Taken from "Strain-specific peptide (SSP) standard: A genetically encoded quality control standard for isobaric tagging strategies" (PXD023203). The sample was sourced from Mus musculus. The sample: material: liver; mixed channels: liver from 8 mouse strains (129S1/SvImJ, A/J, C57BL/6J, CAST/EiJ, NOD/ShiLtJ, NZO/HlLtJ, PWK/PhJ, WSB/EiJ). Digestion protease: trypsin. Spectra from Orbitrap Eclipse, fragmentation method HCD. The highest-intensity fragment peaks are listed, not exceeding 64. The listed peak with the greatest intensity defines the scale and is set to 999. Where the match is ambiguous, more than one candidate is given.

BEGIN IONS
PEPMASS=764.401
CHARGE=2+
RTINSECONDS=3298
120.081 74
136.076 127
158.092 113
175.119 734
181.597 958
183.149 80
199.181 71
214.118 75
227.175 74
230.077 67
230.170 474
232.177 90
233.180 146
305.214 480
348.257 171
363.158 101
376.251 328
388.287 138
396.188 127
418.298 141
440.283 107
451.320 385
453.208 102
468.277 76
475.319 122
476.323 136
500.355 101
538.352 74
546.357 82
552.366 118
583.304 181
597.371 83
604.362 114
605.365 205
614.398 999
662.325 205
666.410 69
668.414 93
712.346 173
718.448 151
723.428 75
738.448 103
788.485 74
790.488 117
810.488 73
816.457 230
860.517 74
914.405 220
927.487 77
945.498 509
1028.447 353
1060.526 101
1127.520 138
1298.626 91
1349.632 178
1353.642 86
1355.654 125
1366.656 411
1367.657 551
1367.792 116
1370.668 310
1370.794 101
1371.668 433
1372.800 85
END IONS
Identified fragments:
m/z 136.076: imm. Y
m/z 158.092: y1-NH3
m/z 175.119: y1
m/z 305.214: tag ion
m/z 440.283: a1
m/z 468.277: b1
m/z 500.355: y4
m/z 583.304: b2
m/z 597.371: y5-NH3
m/z 614.398: y5
m/z 712.346: b3
m/z 816.457: y7
m/z 914.405: b5
m/z 927.487: y8-H2O
m/z 945.498: y8
m/z 1028.447: b6
m/z 1060.526: y9
m/z 1127.520: b7
Candidate: [TMTpro]-YDESDNVLIR (99%)
Mods: a TMTpro tag on the N-terminus | Chemical formula: C60[13C]7H107N15[15N]2O23 | Calculated monoisotopic mass: 1526.7901 Da | Share of listed intensity explained: 38% | Cleavages seen: 7 of 9 | Protein's organism: Mus musculus